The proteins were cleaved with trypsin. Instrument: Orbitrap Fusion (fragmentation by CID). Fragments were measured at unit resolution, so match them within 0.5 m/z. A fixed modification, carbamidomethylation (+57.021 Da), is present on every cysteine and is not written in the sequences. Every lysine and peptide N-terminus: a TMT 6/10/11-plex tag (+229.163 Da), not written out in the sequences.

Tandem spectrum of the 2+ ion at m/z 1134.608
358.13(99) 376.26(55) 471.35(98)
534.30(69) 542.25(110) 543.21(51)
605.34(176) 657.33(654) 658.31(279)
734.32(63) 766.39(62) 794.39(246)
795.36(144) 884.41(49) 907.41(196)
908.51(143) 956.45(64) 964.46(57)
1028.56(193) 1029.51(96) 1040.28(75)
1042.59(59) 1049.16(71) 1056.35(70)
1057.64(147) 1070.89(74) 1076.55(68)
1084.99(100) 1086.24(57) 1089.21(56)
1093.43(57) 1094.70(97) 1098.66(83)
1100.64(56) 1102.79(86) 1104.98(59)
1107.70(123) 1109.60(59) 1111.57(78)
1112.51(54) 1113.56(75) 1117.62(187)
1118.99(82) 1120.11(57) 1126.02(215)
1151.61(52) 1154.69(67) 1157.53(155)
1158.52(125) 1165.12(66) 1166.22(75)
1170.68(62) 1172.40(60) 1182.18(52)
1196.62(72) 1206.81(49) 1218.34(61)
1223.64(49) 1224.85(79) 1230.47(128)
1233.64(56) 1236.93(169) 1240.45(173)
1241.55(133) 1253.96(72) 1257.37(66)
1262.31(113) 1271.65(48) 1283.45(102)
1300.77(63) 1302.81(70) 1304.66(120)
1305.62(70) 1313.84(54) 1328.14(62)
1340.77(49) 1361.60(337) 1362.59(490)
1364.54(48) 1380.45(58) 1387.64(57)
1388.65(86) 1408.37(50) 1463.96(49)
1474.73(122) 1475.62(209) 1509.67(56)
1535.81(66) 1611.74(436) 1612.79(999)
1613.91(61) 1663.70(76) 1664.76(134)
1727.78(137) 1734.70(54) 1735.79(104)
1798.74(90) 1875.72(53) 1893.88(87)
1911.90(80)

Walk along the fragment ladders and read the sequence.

The neutral mass of the precursor (m/z 1134.608, 2+) is 2267.201 Da.

y-ion series, C-terminus onward, starting at 19.018 (water plus a proton):
y1 376.26: +357.24 = K(+229.16)
y3 534.30: +158.04 = possibly A + S, or G + T
y4 605.34: +71.04 = A
y5 734.32: +128.98 = E
y7 1028.56: +294.24 = possibly F + F, or F + M(+15.99), or M + Y, or M(+15.99) + M(+15.99)
y8 1157.53: +128.97 = E
y9 1304.66: +147.13 = F
y10 1361.60: +56.94 = G
y11 1474.73: +113.13 = L/I
y12 1611.74: +137.01 = H
Subtract the last y ion from the whole peptide (MH+): 656.47 = a gap (residues unknown)

The b series goes from the N-terminus, and its starting value is a proton (1.007):
b1 358.13: +357.12 = Q with the terminal +229.16
b2 471.35: +113.22 = L/I
b3 542.25: +70.90 = A
b4 657.33: +115.08 = D
b5 794.39: +137.06 = H
b6 907.41: +113.02 = L/I
b7 964.46: +57.05 = G
b8 1111.57: +147.11 = F
b9 1240.45: +128.88 = E
b10 1387.64: +147.19 = F
b12 1663.70: +276.06 = possibly E + F, or E + M(+15.99), or L/I + Y
b13 1734.70: +71.00 = A
What is left from the last b ion to MH+ less water: 515.50 = a gap (residues unknown)

Across the two ladders, b 1387.64 to the complement of y 734.32: 147.26 = F

Reading, N- to C-terminus: QLADHLGFEFFEA{158.04}K (unresolved stretches are given as masses). L = Leu or Ile.

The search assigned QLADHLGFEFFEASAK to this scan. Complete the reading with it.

SA accounts for the 158.04 gap (calc. 158.069).
Whole peptide: calculated 2267.199 Da, measured 2267.201.

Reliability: high
Peak identities: 376.26 -> y1 | 534.30 -> y3 | 605.34 -> y4 | 734.32 -> y5 | 1028.56 -> y7 | 1157.53 -> y8 | 1304.66 -> y9 | 1361.60 -> y10 | 1474.73 -> y11 | 1611.74 -> y12 | 358.13 -> b1 | 471.35 -> b2 | 542.25 -> b3 | 657.33 -> b4 | 794.39 -> b5 | 907.41 -> b6 | 964.46 -> b7 | 1111.57 -> b8 | 1240.45 -> b9 | 1387.64 -> b10 | 1663.70 -> b12 | 1734.70 -> b13 | 1893.88 -> y15-NH3 | 1093.43 -> b8-H2O | 1223.64 -> b9-NH3 | 766.39 -> a5 | 543.21 -> b3 isotope | 658.31 -> b4 isotope | 795.36 -> b5 isotope | 908.51 -> b6 isotope | 1029.51 -> y7 isotope | 1112.51 -> b8 isotope | 1158.52 -> y8 isotope | 1241.55 -> b9 isotope | 1305.62 -> y9 isotope